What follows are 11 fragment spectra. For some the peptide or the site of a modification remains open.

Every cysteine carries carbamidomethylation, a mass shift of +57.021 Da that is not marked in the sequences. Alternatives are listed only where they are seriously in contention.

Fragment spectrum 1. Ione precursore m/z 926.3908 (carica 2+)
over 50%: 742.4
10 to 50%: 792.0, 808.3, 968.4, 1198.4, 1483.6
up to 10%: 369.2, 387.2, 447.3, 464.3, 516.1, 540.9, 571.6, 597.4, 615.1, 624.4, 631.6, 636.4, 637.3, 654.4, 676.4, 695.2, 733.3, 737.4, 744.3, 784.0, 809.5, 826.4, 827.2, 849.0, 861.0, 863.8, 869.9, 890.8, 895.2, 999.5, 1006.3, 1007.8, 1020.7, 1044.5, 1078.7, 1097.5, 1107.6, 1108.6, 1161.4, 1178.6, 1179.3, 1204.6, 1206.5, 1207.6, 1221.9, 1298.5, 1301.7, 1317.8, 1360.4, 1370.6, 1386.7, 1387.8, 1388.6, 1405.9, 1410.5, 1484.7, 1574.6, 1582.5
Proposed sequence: (+42.01)-LNVPGMTECPSCGEMK (confidence 0.75)
Precursor neutral mass: 1850.767 Da
Explained peaks: 464.3 -> y4, 808.3 -> y7, 968.4 -> y8, 1097.5 -> y9, 1198.4 -> y10, 1483.6 -> y13, 742.4 -> y13²⁺, 792.0 -> y14²⁺, 849.0 -> y15²⁺, 369.2 -> b3, 654.4 -> b6, 1044.5 -> b9, 1574.6 -> b14, 447.3 -> y4-NH3, 733.3 -> y13-H2O²⁺, 636.4 -> b6-H2O, 737.4 -> b7-H2O, 1370.6 -> b12-H2O, 809.5 -> y7 M+1, 1484.7 -> y13 M+1

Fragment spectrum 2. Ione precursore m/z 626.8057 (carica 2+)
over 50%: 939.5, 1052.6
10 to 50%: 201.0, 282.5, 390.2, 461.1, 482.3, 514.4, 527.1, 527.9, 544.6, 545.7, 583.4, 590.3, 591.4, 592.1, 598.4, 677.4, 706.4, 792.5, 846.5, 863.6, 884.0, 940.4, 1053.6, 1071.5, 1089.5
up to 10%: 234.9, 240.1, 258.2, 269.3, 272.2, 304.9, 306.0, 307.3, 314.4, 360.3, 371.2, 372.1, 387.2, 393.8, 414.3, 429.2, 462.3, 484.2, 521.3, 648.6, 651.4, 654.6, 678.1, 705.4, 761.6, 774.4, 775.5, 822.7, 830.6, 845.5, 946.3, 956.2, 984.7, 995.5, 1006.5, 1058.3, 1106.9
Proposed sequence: TVIFDQ(+0.98)SANEK (confidence 0.95)
Matched intensity: 51%
Bonds covered: 5 of 10
Source protein: SPbeta prophage-derived uncharacterized protein YopQ (yopQ, O34448)
Precursor neutral mass: 1251.597 Da
Explained peaks: 390.2 -> y3, 677.4 -> y6, 939.5 -> y8, 1052.6 -> y9, 527.1 -> y9²⁺, 201.0 -> b2, 314.4 -> b3, 705.4 -> b6, 863.6 -> b8, 258.2 -> y2-H2O, 845.5 -> b8-H2O, 846.5 -> b8-NH3, 1089.5 -> b10-NH3, 461.1 -> y4 or b4, 774.4 -> b7-H2O or y7-H2O, 792.5 -> y7 or b7, 940.4 -> y8 M+1, 1053.6 -> y9 M+1

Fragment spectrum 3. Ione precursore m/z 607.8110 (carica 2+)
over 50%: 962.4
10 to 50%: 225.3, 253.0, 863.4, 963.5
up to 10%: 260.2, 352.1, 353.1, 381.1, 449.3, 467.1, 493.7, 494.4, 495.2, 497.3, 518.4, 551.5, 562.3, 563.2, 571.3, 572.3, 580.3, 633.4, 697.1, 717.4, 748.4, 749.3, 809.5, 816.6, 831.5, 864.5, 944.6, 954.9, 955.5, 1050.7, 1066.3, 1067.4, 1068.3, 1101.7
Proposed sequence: no peptide assigned
Precursor neutral mass: 1213.607 Da

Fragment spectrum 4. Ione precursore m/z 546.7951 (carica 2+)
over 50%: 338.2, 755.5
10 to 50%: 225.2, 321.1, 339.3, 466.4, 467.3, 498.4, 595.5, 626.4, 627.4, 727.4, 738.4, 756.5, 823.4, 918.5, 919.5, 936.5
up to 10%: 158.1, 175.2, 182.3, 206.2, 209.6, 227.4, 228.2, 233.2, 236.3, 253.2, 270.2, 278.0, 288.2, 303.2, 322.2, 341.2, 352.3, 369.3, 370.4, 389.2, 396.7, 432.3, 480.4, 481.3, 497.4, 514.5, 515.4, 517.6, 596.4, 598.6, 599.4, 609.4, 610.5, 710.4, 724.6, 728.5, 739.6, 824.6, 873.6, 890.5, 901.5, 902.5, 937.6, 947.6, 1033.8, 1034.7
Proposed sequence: RIVQEQ(+0.98)YR (confidence 0.60); alternatively RIVQ(+0.98)EQYR (confidence 0.35)
Source protein: Ribosome-associated protein quality control protein P2 (rqcP2, P71020)
Precursor neutral mass: 1091.576 Da
Explained peaks for the leading candidate: 175.2 -> y1, 338.2 -> y2, 823.4 -> y6, 936.5 -> y7, 270.2 -> b2, 369.3 -> b3, 497.4 -> b4, 626.4 -> b5, 755.5 -> b6, 918.5 -> b7, 158.1 -> y1-NH3, 321.1 -> y2-NH3, 253.2 -> b2-NH3, 352.3 -> b3-NH3, 480.4 -> b4-NH3, 609.4 -> b5-NH3, 738.4 -> b6-NH3, 901.5 -> b7-NH3, 727.4 -> a6, 890.5 -> a7, 370.4 -> b3 M+1, 739.6 -> b6-NH3 M+1, 756.5 -> b6 M+1, 824.6 -> y6 M+1, 937.6 -> y7 M+1

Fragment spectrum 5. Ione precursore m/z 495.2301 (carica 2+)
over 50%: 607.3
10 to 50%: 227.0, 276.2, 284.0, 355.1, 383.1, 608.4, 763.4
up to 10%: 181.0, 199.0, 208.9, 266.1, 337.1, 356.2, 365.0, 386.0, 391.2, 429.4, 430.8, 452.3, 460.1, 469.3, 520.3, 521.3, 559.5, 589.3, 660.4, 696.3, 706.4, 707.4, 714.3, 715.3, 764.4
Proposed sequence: (+26.02)-EAGVSEDTR (confidence 0.75)
Precursor neutral mass: 988.446 Da
Explained peaks: 276.2 -> y2, 391.2 -> y3, 520.3 -> y4, 607.3 -> y5, 706.4 -> y6, 763.4 -> y7, 227.0 -> b2, 284.0 -> b3, 383.1 -> b4, 714.3 -> b7, 589.3 -> y5-H2O, 365.0 -> b4-H2O, 452.3 -> b5-H2O, 696.3 -> b7-H2O, 199.0 -> a2, 355.1 -> a4, 521.3 -> y4 M+1, 608.4 -> y5 M+1, 707.4 -> y6 M+1, 715.3 -> b7 M+1, 764.4 -> y7 M+1

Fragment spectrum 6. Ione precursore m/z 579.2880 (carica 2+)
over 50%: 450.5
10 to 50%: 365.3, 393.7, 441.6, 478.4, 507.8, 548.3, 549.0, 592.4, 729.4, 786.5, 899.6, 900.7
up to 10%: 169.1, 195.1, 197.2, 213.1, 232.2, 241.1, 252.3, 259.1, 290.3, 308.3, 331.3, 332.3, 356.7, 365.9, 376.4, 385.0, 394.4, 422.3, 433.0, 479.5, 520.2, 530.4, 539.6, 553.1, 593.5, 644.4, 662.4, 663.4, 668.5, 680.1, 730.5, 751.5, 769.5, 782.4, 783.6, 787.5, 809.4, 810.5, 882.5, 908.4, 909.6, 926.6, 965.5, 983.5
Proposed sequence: (+42.01)-TDLGHNFVGR (confidence 0.90)
Matched intensity: 76%
Bonds covered: 9 of 9
Source protein: Cell wall-associated protease (wprA, P54423)
Precursor neutral mass: 1156.561 Da
Explained peaks: 232.2 -> y2, 331.3 -> y3, 478.4 -> y4, 592.4 -> y5, 729.4 -> y6, 365.3 -> y6²⁺, 786.5 -> y7, 393.7 -> y7²⁺, 899.6 -> y8, 450.5 -> y8²⁺, 507.8 -> y9²⁺, 926.6 -> b8, 983.5 -> b9, 769.5 -> y7-NH3, 882.5 -> y8-NH3, 241.1 -> b2-H2O, 548.3 -> b5-H2O, 662.4 -> b6-H2O, 809.4 -> b7-H2O, 965.5 -> b9-H2O, 479.5 -> y4 M+1, 593.5 -> y5 M+1, 730.5 -> y6 M+1, 787.5 -> y7 M+1, 900.7 -> y8 M+1

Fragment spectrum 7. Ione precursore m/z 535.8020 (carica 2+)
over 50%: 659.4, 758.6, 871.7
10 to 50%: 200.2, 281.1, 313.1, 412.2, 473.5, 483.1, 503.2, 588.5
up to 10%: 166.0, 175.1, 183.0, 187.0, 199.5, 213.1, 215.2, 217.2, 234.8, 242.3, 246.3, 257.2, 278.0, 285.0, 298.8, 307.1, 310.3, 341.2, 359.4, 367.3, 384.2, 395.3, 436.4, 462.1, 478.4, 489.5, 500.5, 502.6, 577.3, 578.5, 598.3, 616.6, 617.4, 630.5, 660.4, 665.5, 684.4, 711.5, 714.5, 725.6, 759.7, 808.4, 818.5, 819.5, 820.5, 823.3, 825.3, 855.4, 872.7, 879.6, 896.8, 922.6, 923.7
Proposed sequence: AQLVADNIAR (confidence 0.99)
Matched intensity: 72%
Bonds covered: 9 of 9
Source protein: Small ribosomal subunit protein uS3 (rpsC, P21465)
Precursor neutral mass: 1069.589 Da
Explained peaks: 175.1 -> y1, 246.3 -> y2, 359.4 -> y3, 473.5 -> y4, 588.5 -> y5, 659.4 -> y6, 758.6 -> y7, 871.7 -> y8, 436.4 -> y8²⁺, 500.5 -> y9²⁺, 200.2 -> b2, 313.1 -> b3, 412.2 -> b4, 598.3 -> b6, 395.3 -> b4-NH3, 808.4 -> b8-NH3, 384.2 -> a4, 660.4 -> y6 M+1, 759.7 -> y7 M+1, 872.7 -> y8 M+1

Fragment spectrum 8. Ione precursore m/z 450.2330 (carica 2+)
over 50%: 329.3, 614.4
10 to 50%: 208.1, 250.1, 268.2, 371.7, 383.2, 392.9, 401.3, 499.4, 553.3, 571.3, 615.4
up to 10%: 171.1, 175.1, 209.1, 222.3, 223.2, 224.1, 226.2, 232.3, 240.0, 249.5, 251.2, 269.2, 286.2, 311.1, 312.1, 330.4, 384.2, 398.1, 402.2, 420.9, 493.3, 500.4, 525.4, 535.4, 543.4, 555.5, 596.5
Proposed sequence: (+42.01)-DKDGIPGR (confidence 0.90)
Matched intensity: 76%
Bonds covered: 6 of 7
Source protein: Large ribosomal subunit protein uL2 (rplB, P42919)
Precursor neutral mass: 898.451 Da
Explained peaks: 175.1 -> y1, 232.3 -> y2, 329.3 -> y3, 499.4 -> y5, 250.1 -> y5²⁺, 614.4 -> y6, 371.7 -> y7²⁺, 286.2 -> b2, 401.3 -> b3, 571.3 -> b5, 268.2 -> b2-H2O, 383.2 -> b3-H2O, 553.3 -> b5-H2O, 543.4 -> a5, 402.2 -> b3 M+1, 500.4 -> y5 M+1, 615.4 -> y6 M+1

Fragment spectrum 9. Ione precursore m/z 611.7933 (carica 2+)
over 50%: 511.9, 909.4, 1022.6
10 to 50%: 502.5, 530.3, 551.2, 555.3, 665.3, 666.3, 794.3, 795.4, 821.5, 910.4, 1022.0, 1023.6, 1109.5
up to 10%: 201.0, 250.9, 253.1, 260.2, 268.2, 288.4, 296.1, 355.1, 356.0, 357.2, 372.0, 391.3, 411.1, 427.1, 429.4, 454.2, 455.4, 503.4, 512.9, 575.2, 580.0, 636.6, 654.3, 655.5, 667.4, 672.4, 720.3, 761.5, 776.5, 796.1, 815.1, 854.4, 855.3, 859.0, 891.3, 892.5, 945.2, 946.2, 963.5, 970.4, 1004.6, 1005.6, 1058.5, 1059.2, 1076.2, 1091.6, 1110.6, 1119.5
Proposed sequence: ISLN(+0.98)ENCMLK (confidence 0.85); alternatively ISLNEN(+0.98)CMLK (confidence 0.15)
Matched intensity: 64%
Bonds covered: 8 of 9
Source protein: Chemotaxis protein CheA (cheA, P29072)
Precursor neutral mass: 1221.572 Da
Explained peaks for the leading candidate: 260.2 -> y2, 391.3 -> y3, 551.2 -> y4, 665.3 -> y5, 794.3 -> y6, 909.4 -> y7, 455.4 -> y7²⁺, 1022.6 -> y8, 511.9 -> y8²⁺, 1109.5 -> y9, 555.3 -> y9²⁺, 201.0 -> b2, 429.4 -> b4, 672.4 -> b6, 963.5 -> b8, 776.5 -> y6-H2O, 891.3 -> y7-H2O, 1091.6 -> y9-H2O, 296.1 -> b3-H2O, 411.1 -> b4-H2O, 654.3 -> b6-H2O, 1058.5 -> b9-H2O, 530.3 -> a5, 910.4 -> y7 M+1, 1023.6 -> y8 M+1, 1110.6 -> y9 M+1

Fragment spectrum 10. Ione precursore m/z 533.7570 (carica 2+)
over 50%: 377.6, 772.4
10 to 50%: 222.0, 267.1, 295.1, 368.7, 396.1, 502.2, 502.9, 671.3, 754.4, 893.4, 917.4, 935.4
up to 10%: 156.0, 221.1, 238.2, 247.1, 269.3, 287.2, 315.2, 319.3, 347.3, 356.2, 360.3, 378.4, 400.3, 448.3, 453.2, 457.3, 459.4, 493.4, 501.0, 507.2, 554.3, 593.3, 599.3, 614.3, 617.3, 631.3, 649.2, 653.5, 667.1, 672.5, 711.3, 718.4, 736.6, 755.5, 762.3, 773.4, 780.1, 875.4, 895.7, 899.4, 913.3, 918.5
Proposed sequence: MYTGTILMH (confidence 0.99)
Matched intensity: 73%
Bonds covered: 7 of 8
Source protein: Putative aminopeptidase YhfE (yhfE, O07603)
Precursor neutral mass: 1065.499 Da
Explained peaks: 156.0 -> y1, 400.3 -> y3, 614.3 -> y5, 671.3 -> y6, 772.4 -> y7, 935.4 -> y8, 295.1 -> b2, 396.1 -> b3, 453.2 -> b4, 554.3 -> b5, 653.5 -> y6-H2O, 754.4 -> y7-H2O, 377.6 -> y7-H2O²⁺, 917.4 -> y8-H2O, 459.4 -> y8-H2O²⁺, 649.2 -> b6-H2O, 762.3 -> b7-H2O, 893.4 -> b8-H2O, 267.1 -> a2, 672.5 -> y6 M+1, 755.5 -> y7-H2O M+1, 773.4 -> y7 M+1, 918.5 -> y8-H2O M+1

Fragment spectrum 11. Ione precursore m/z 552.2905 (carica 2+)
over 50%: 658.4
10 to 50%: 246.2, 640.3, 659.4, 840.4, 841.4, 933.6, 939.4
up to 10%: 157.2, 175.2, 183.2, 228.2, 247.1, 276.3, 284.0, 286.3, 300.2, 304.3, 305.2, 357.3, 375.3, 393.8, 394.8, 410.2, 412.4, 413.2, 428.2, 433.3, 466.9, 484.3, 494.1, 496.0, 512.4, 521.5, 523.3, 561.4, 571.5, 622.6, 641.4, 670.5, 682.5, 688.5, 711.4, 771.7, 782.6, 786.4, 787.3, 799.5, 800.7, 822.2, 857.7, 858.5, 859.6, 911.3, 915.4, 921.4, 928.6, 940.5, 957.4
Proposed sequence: (+42.01)-AGFKPGEEVK (confidence 0.90)
Matched intensity: 67%
Bonds covered: 7 of 9
Source protein: Enolase (eno, P37869)
Precursor neutral mass: 1102.566 Da
Explained peaks: 246.2 -> y2, 375.3 -> y3, 561.4 -> y5, 658.4 -> y6, 786.4 -> y7, 393.8 -> y7²⁺, 933.6 -> y8, 858.5 -> b8, 957.4 -> b9, 228.2 -> y2-H2O, 357.3 -> y3-H2O, 640.3 -> y6-H2O, 428.2 -> b4-H2O, 711.4 -> b7-H2O, 840.4 -> b8-H2O, 939.4 -> b9-H2O, 659.4 -> y6 M+1, 859.6 -> b8 M+1

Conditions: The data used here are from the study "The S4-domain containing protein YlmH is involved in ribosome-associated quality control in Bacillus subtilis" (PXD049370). Organism: Bacillus subtilis subsp. subtilis str. 168. Digestion was done with trypsin. Acquisition was done on Q Exactive Plus. Fragments were measured at unit resolution, so match them within 0.5 m/z.